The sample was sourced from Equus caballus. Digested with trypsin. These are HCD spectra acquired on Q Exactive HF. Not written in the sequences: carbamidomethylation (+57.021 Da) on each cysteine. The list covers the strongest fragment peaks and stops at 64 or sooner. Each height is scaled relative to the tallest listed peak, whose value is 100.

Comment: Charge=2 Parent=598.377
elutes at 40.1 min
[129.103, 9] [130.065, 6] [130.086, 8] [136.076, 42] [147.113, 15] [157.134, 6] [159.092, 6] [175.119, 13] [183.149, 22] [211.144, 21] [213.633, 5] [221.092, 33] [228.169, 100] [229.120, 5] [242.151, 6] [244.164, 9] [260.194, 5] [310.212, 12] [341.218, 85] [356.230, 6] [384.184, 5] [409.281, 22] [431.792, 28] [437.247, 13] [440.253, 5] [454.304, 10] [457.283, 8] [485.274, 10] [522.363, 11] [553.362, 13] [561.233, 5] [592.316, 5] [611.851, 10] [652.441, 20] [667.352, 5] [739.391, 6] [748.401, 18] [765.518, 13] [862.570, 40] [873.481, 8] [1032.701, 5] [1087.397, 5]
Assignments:
* 147.113 = y1 +K
* 244.164 = y2 +P
* 341.218 = y3 +P
* 454.304 = y4 +I
* 553.362 = y5 +V
* 652.441 = y6 +V
* 765.518 = y7 +L
* 862.570 = y8 +P
* 431.792 = y8^2+
* 1032.701 = y10 +GL
* 221.092 = b2 +YG
* 129.103 = y1-18
* 130.086 = y1-17
* 183.149 = internal LP-28
* 211.144 = internal LP
* 310.212 = internal PLV
* 409.281 = internal PLVV
* 522.363 = internal PLVVI
* 136.076 = Imm-Y
Putative IDs:
  YGLPLVVIPPK - very high, 99%
Mods: none
Explained intensity: 61%
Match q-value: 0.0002
Protein match: Family with sequence similarity 78 member A (FAM78A, F6S2I9)
Precursor neutral mass: 1194.739 Da
Residues whose order the peaks leave open: none